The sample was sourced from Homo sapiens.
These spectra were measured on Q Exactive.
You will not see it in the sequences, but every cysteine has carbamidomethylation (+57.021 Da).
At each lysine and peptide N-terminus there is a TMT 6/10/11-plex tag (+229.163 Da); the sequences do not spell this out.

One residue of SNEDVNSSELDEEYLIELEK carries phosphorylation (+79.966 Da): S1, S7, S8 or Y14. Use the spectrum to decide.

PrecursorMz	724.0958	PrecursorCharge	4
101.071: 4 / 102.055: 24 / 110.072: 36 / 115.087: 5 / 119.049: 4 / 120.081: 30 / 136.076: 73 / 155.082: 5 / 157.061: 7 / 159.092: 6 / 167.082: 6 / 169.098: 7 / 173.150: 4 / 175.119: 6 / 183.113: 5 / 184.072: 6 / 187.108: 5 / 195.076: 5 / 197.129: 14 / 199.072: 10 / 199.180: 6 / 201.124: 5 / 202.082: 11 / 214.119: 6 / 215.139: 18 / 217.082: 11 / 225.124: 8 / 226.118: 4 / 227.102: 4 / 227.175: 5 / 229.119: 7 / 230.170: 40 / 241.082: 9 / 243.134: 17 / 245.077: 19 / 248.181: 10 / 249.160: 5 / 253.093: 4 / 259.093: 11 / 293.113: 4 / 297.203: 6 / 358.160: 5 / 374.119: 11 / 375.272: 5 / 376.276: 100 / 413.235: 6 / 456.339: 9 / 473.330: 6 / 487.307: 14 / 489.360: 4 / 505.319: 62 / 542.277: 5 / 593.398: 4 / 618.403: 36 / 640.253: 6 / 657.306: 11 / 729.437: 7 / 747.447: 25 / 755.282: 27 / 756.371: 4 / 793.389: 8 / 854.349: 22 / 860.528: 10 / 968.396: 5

The site of modification is S1; the peptide is S(+79.97)NEDVNSSELDEEYLIELEK. A fit to b3 at 640.253, b4 at 755.282 and b5 at 854.349 is obtained with S1 and not with S7. Supporting ion data: b3 at 640.253, b4 at 755.282 and b5 at 854.349. Fit: S1, not S8. The evidence from b3 at 640.253, b4 at 755.282 and b5 at 854.349 fits S1 and not Y14.

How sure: confident
Peaks accounted for: 102.055 = imm. E; 136.076 = imm. Y; 184.072 = internal NS-H2O; 199.072 = internal SE-H2O; 199.180 = internal LI-CO; 201.124 = internal LD-CO; 202.082 = internal NS; 214.119 = internal VN; 215.139 = internal EL-CO; 217.082 = internal SE; 225.124 = internal EL-H2O; 227.175 = internal LI; 229.119 = internal LD; 230.170 = cleaved tag; 241.082 = internal EE-H2O; 243.134 = internal EL; 245.077 = internal ED; 259.093 = internal EE; 293.113 = internal EY; 358.160 = internal ELD; 374.119 = internal DEE; 376.276 = y1; 413.235 = b2-H3PO4; 487.307 = y6^2; 505.319 = y2; 542.277 = b3-H3PO4; 618.403 = y3; 640.253 = b3; 657.306 = b4-H3PO4; 729.437 = y4-H2O; 747.447 = y4; 755.282 = b4; 756.371 = b5-H3PO4; 854.349 = b5; 860.528 = y5; 968.396 = b6